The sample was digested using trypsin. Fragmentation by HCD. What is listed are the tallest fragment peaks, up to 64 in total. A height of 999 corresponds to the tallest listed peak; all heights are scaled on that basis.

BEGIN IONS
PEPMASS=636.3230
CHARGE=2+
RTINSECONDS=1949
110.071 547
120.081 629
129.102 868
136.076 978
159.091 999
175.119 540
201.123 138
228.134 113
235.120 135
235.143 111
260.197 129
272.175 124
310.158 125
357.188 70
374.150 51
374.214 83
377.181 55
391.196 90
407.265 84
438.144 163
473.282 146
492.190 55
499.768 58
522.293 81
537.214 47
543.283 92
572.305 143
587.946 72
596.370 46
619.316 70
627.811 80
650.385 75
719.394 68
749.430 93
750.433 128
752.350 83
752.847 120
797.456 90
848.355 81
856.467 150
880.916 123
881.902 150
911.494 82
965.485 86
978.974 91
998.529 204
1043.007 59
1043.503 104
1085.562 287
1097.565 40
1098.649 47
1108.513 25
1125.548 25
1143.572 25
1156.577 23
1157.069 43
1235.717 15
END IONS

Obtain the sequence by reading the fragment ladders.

Taking the precursor at m/z 636.3230 with its charge of 2+, we get a neutral mass of 1270.631 Da.

Start at 19.018 (water plus a proton) and follow the y series from the C-terminus:
y2 260.197: +241.179 = a gap (could be K + L/I, in either order)
y3 407.265: +147.068 = F
y4 522.293: +115.028 = D
y5 650.385: +128.092 = K
y6 797.456: +147.071 = F
y7 911.494: +114.038 = N
y8 998.529: +87.035 = S
y9 1085.562: +87.033 = S
Delta (MH+ - last y): 186.08 = W

The steps fix WSSNFKDF[gap 241.179], where a mass stands for residues that they leave open.

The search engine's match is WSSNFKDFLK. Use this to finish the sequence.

Gap 241.179 -> LK (241.179)
Its calculated mass is 1270.635 Da, and the precursor gives 1270.631.

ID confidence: 0.99
What each peak is: 260.197 y2; 407.265 y3; 522.293 y4; 650.385 y5; 797.456 y6; 911.494 y7; 998.529 y8; 499.768 y8++; 1085.562 y9; 543.283 y9++; 129.102 y1-H2O; 848.355 b7-NH3; 1108.513 b9-NH3; 627.811 precursor-NH3++; 391.196 int FKD; 120.081 Imm-F; 159.091 Imm-W